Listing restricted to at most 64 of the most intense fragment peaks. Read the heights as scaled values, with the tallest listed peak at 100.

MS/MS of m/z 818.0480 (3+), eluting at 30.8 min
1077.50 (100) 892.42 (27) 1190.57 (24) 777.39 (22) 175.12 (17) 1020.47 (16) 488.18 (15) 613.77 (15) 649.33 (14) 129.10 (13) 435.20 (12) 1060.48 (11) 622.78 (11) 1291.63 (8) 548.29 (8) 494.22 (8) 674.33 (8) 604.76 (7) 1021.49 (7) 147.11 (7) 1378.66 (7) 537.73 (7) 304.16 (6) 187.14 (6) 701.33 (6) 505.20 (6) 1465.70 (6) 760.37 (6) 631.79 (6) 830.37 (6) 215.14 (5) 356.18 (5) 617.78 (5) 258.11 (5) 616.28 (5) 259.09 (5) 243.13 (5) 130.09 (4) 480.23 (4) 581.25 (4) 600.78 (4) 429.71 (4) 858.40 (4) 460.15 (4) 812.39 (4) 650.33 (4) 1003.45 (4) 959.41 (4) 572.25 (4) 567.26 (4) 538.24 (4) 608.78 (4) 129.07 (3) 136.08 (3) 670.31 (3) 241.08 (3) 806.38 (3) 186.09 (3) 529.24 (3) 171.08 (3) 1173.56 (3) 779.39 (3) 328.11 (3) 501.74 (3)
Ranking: {"M[Oxidation]T[Dehydrated]QEKLEESSTIGQDQTLMER": "low, 55%", "M[Oxidation]TQE[Dehydrated]KLEESSTIGQDQTLMER": "very low, 25%"}
Protein: SRSF protein kinase 1 (SRPK1, Q96SB4)
Position in protein: 325-345
Protein's organism: Homo sapiens
Fragment assignments (top candidate): y1 at 175.12, internal-GQ at 186.09, internal-TI-CO at 187.14, internal-TI at 215.14, internal-EE-H2O at 241.08, internal-LE at 243.13, internal-QE at 258.11, internal-EE at 259.09, y2 at 304.16, b6-H2O(2+) at 356.18, b7(2+) at 429.71, y3 at 435.20, b4 at 488.18, b8(2+) at 494.22, y8-H2O(2+) at 501.74, b9-NH3(2+) at 529.24, b9(2+) at 537.73, y4 at 548.29, b10-H2O(2+) at 572.25, b10(2+) at 581.25, b5 at 616.28, b11-H2O(2+) at 622.78, b11(2+) at 631.79, y5 at 649.33, y6-NH3 at 760.37, y6 at 777.39, p-NH3(3+) at 812.39, b7 at 858.40, y7 at 892.42, y8-NH3 at 1003.45, y8 at 1020.47, y9-NH3 at 1060.48, y9 at 1077.50, y10-NH3 at 1173.56, y10 at 1190.57, y11 at 1291.63, y12 at 1378.66, y13 at 1465.70

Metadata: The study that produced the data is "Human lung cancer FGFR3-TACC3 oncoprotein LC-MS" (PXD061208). The material is from Homo sapiens. Recorded for this sample: strain: A549; material: cell lysate immunoprecipitate; genotype: FGFR3 overexpression; extract: anti-FLAG immunoprecipitation. Proteins were subjected to digestion with trypsin. Recorded with HCD fragmentation (instrument: Orbitrap Exploris 480).